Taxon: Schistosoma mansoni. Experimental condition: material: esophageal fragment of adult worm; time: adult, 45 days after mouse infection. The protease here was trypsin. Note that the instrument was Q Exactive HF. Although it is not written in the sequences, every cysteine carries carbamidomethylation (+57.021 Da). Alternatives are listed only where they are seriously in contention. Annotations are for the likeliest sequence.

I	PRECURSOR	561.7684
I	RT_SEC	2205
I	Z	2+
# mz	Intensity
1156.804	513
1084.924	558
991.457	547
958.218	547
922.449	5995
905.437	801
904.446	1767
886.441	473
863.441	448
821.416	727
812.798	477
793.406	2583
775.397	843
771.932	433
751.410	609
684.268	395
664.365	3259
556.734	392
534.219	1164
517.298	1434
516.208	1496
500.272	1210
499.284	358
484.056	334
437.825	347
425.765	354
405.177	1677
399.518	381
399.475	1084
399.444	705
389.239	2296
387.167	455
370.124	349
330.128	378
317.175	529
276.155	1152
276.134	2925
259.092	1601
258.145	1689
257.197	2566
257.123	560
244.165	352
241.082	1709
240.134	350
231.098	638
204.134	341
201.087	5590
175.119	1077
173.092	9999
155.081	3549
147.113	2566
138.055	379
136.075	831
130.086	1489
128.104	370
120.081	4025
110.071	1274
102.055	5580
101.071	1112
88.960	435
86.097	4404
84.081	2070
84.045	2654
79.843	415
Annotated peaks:
m/z 173.092: a2
m/z 922.449: y7
m/z 201.087: b2
m/z 102.055: imm. E
m/z 86.097: imm. L/I
m/z 120.081: imm. F
m/z 664.365: y5
m/z 276.134: FQ internal
m/z 84.045: imm. E-H2O
m/z 793.406: y6
m/z 147.113: y1
m/z 389.239: y3
m/z 84.081: imm. K-NH3
m/z 904.446: y7-H2O
m/z 241.082: EE-H2O internal
m/z 258.145: y2-H2O
m/z 405.177: EFQ internal
m/z 259.092: EE internal
m/z 130.086: y1-NH3
m/z 517.298: y4
m/z 500.272: y4-NH3
m/z 534.219: EEFQ internal
m/z 276.155: y2
m/z 101.071: imm. Q
m/z 775.397: y6-H2O
m/z 231.098: EE-CO internal
m/z 387.167: EFQ-H2O internal
m/z 330.128: b3
m/z 499.284: y4-H2O
Call: AEEEFQIEK
Confidence: 0.99
Monoisotopic mass: 1121.5241 Da; Mass error: -1.6 ppm; Matched intensity: 74%; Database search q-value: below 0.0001; Order not shown by the fragments: A1-E2